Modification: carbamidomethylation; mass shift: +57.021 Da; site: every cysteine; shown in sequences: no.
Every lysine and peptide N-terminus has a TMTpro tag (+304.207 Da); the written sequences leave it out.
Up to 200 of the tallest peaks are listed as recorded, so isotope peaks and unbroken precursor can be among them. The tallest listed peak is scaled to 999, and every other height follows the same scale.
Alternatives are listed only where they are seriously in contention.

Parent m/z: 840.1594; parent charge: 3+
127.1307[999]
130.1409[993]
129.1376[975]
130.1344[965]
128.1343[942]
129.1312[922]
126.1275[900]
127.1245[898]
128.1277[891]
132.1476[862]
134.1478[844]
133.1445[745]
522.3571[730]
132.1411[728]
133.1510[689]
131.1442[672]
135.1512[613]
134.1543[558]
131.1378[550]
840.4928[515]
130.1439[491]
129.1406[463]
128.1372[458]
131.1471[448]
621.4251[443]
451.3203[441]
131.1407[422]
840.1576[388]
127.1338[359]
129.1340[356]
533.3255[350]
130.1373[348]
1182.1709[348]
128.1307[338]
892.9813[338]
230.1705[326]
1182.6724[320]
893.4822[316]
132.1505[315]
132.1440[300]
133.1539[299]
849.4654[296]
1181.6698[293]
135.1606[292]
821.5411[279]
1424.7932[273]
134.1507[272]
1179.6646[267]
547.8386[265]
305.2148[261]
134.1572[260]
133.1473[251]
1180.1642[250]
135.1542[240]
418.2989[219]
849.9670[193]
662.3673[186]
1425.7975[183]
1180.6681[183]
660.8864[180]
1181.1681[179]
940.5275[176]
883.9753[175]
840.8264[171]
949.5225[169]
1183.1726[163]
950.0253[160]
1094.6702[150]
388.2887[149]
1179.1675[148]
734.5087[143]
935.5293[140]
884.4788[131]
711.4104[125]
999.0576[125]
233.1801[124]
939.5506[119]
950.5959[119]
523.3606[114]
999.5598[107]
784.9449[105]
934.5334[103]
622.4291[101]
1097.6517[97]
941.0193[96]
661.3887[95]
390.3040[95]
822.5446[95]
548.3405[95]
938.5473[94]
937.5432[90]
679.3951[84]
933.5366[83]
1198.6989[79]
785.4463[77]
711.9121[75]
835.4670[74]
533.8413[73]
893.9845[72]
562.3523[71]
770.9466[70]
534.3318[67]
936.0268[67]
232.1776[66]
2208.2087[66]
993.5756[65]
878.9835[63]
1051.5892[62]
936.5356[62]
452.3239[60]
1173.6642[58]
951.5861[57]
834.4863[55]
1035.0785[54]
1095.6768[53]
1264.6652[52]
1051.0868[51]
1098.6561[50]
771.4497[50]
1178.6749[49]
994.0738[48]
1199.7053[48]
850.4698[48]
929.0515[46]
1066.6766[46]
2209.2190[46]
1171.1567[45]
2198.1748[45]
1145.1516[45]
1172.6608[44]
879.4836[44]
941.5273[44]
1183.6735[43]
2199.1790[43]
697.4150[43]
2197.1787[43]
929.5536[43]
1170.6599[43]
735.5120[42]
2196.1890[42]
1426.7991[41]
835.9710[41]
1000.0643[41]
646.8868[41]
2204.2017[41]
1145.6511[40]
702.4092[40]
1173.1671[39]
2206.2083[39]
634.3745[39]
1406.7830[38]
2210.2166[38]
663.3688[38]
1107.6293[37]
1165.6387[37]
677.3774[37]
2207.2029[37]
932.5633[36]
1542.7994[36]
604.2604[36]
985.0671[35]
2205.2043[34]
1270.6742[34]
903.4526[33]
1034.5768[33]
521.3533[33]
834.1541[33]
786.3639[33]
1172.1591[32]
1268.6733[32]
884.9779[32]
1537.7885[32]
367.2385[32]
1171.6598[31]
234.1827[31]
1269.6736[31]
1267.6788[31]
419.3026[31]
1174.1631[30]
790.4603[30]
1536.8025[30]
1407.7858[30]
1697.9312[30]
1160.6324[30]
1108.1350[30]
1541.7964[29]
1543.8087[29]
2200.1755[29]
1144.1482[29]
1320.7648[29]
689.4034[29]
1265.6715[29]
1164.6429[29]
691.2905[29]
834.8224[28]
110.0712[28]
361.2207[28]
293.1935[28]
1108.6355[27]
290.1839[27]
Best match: IDEKPETFESLVAK (very strong, 99%)
PTMs: only the fixed ones | Elemental formula: C96[13C]21H191N19[15N]6O34 | Precursor error: +2.1 ppm | Backbone bonds with an ion: 12 of 13 | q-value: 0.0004 | Protein: Kanadaptin (SLC4A1AP, Q9BWU0) | Observed mass: 2517.456 Da
Labelled peaks:
reporter ion	127.1307
reporter ion	130.1409
reporter ion	129.1376
reporter ion	130.1344
reporter ion	128.1343
reporter ion	129.1312
reporter ion	126.1275
reporter ion	127.1245
reporter ion	128.1277
reporter ion	132.1476
reporter ion	134.1478
reporter ion	133.1445
y2	522.3571
reporter ion	132.1411
reporter ion	133.1510
reporter ion	131.1442
reporter ion	135.1512
reporter ion	134.1543
reporter ion	131.1378
precursor³⁺ isotope	840.4928
reporter ion	130.1439
reporter ion	129.1406
reporter ion	128.1372
reporter ion	131.1471
y3	621.4251
y1	451.3203
reporter ion	131.1407
precursor³⁺	840.1576
reporter ion	127.1338
reporter ion	129.1340
b2	533.3255
reporter ion	130.1373
reporter ion	128.1307
b10²⁺	892.9813
y8-NH3 isotope	1182.6724
b10²⁺ isotope	893.4822
reporter ion	132.1505
reporter ion	132.1440
reporter ion	133.1539
b9²⁺	849.4654
y8-NH3	1181.6698
reporter ion	135.1606
y5	821.5411
y10	1424.7932
reporter ion	134.1507
b4²⁺	547.8386
cleaved tag	305.2148
reporter ion	134.1572
reporter ion	133.1473
reporter ion	135.1542
b1	418.2989
b9²⁺ isotope	849.9670
b3	662.3673
y10 isotope	1425.7975
b6²⁺	660.8864
b10-H2O²⁺	883.9753
precursor³⁺ 2nd isotope	840.8264
b11²⁺	949.5225
b11²⁺ isotope	950.0253
b4	1094.6702
y4	734.5087
b10-H2O²⁺ isotope	884.4788
b7²⁺	711.4104
b12²⁺	999.0576
y2 isotope	523.3606
b12²⁺ isotope	999.5598
b8²⁺	784.9449
y3 isotope	622.4291
y7	1097.6517
b6²⁺ isotope	661.3887
a1	390.3040
y5 isotope	822.5446
b4²⁺ isotope	548.3405
y8	1198.6989
b8²⁺ isotope	785.4463
b7²⁺ isotope	711.9121
b10²⁺ 2nd isotope	893.9845
int(EK)	562.3523
b2 isotope	534.3318
y12²⁺	993.5756
y13²⁺ isotope	1051.5892
y1 isotope	452.3239
precursor-H2O³⁺ isotope	834.4863
b13²⁺ isotope	1035.0785
b4 isotope	1095.6768
y13²⁺	1051.0868
y7 isotope	1098.6561
y12²⁺ isotope	994.0738
y8 isotope	1199.7053
b9²⁺ 2nd isotope	850.4698
y11²⁺	929.0515
a4	1066.6766
y8-NH3 2nd isotope	1183.6735
y11²⁺ isotope	929.5536
y4 isotope	735.5120
y10 2nd isotope	1426.7991
b12²⁺ 2nd isotope	1000.0643
b7-H2O²⁺	702.4092
a3	634.3745
y10-H2O	1406.7830
b3 isotope	663.3688
int(DEK)	677.3774
int(PETFE)	604.2604
y12-NH3²⁺	985.0671
b13²⁺	1034.5768
precursor-H2O³⁺	834.1541
b10-H2O²⁺ 2nd isotope	884.9779
b1 isotope	419.3026
y10-H2O isotope	1407.7858
b9	1697.9312
b6	1320.7648
int(PETFES)	691.2905
precursor-H2O³⁺ 2nd isotope	834.8224

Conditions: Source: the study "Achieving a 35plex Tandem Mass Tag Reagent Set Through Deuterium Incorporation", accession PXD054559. Origin (species): Homo sapiens. Conditions of this sample: material: cells. Proteolysis: trypsin. Fragmentation = HCD.